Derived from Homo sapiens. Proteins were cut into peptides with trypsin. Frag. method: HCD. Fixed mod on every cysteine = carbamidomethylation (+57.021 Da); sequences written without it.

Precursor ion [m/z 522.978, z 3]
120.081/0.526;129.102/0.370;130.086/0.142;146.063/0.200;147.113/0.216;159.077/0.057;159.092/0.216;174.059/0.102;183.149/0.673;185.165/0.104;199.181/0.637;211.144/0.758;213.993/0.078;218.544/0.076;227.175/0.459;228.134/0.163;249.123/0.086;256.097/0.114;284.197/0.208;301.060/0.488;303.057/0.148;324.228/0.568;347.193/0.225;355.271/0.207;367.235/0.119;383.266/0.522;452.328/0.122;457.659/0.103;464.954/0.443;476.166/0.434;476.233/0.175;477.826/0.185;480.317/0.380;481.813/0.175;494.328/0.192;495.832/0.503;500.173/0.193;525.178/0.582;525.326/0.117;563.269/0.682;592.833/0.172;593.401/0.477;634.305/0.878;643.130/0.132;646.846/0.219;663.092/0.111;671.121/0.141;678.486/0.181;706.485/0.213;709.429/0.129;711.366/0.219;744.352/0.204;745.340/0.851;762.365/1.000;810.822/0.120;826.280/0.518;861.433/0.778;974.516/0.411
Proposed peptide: LLGVPIIVQASQ[Deamidated]AEK
Estimated probability: 99%
Close rivals: n/a
Monoisotopic mass: 1565.9029 Da
Intensity explained: 62%
Bonds covered: 12 of 14
Protein match: Probable RNA-binding protein 23 (RBM23, Q86U06)
Residues: 231-245
Protein's organism: Homo sapiens
Measured neutral mass: 1565.912 Da
Ion assignments:
147.113,y1
347.193,y3
476.233,y4
563.269,y5
634.305,y6
762.365,y7
861.433,y8
974.516,y9
592.833,y11^2
227.175,b2
284.197,b3
383.266,b4
480.317,b5
593.401,b6
706.485,b7
129.102,y1-H2O
130.086,y1-NH3
744.352,y7-H2O
745.340,y7-NH3
199.181,a2
355.271,a4
159.077,internal-AS
183.149,internal-PI-CO
211.144,internal-PI
228.134,internal-VQ
324.228,internal-PII
367.235,internal-LGVP